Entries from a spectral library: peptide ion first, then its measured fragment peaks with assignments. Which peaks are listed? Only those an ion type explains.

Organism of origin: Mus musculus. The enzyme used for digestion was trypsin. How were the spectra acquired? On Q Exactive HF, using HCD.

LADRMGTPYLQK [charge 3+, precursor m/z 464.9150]
x=101.071 y=15 imm. Q
x=129.102 y=89 y1-H2O
x=130.086 y=78 y1-NH3
x=136.076 y=1000 imm. Y
x=147.113 y=127 y1
x=157.133 y=29 a2
x=257.161 y=14 y2-H2O
x=258.145 y=26 y2-NH3
x=275.172 y=18 y2
x=324.690 y=21 y5++
x=374.206 y=29 internal PYL
x=388.255 y=183 y3
x=551.321 y=16 y4
x=604.807 y=18 y10++
x=631.323 y=14 y11-H2O++
x=640.327 y=45 y11++
x=648.370 y=31 y5
x=727.364 y=12 b7-H2O
x=745.370 y=13 b7
x=1005.484 y=16 b9
Reliability: 0.99

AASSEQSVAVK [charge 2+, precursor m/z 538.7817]
x=102.055 y=218 imm. E
x=115.087 y=989 a2
x=129.102 y=382 y1-H2O
x=130.086 y=238 y1-NH3
x=143.082 y=1000 b2
x=147.113 y=619 y1
x=175.071 y=197 internal SS
x=230.114 y=304 b3
x=246.181 y=229 y2
x=317.218 y=344 y3
x=416.283 y=193 y4
x=503.319 y=444 y5
x=631.377 y=670 y6
x=760.417 y=543 y7
x=847.449 y=595 y8
x=934.485 y=815 y9
Reliability: 0.99

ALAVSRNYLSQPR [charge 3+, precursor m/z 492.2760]
x=101.071 y=24 imm. Q
x=136.076 y=119 imm. Y
x=143.118 y=46 internal AV-CO
x=157.134 y=511 a2
x=171.113 y=26 internal AV
x=173.129 y=27 internal LS-CO
x=175.119 y=21 y1
x=185.128 y=222 b2
x=201.124 y=24 internal LS
x=255.145 y=76 y2-NH3
x=256.167 y=44 b3
x=272.172 y=41 y2
x=487.262 y=89 y4
x=560.797 y=131 y9++
x=600.346 y=44 y5
x=601.326 y=24 y10-H2O++
x=610.330 y=239 y10++
x=636.846 y=35 y11-H2O++
x=637.340 y=48 y11-NH3++
x=645.849 y=1000 y11++
x=763.406 y=21 y6
x=877.450 y=32 y7
x=1103.555 y=26 y9-NH3
Reliability: 0.99